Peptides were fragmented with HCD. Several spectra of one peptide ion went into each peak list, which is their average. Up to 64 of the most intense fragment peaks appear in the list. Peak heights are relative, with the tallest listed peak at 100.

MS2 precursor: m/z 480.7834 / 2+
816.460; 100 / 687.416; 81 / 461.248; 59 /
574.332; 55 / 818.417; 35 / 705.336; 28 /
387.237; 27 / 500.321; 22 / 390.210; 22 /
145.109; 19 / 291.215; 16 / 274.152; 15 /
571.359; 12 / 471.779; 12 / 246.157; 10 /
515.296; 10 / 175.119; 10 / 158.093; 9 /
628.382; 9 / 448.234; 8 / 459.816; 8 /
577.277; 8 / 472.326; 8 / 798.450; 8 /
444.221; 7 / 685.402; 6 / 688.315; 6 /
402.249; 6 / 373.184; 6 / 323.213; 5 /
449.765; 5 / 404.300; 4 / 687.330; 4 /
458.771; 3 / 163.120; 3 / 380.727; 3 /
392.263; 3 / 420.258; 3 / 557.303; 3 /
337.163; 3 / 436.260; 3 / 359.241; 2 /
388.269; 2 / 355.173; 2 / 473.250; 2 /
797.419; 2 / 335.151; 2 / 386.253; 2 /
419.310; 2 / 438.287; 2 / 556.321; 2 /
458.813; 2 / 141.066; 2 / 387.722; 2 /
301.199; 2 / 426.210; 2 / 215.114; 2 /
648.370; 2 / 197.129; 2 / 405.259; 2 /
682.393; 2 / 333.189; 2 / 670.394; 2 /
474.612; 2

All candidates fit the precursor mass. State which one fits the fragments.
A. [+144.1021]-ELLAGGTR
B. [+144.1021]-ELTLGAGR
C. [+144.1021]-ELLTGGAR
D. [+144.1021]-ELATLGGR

It's A: [+144.1021]-ELLAGGTR. The b and y ion matches total 12 for A, 5 for B, 8 for C and 6 for D.

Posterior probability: 99%
Fragment annotation: 145.109 = tag ion; 158.093 = y1-NH3; 175.119 = y1; 246.157 = a1; 274.152 = b1; 333.189 = y3; 359.241 = a2; 373.184 = y4-NH3; 387.237 = b2; 390.210 = y4; 444.221 = y5-NH3; 461.248 = y5; 471.779 = precursor-H2O²⁺; 472.326 = a3; 500.321 = b3; 556.321 = y6-H2O; 557.303 = y6-NH3; 571.359 = b4; 574.332 = y6; 628.382 = b5; 670.394 = y7-NH3; 685.402 = b6; 687.416 = y7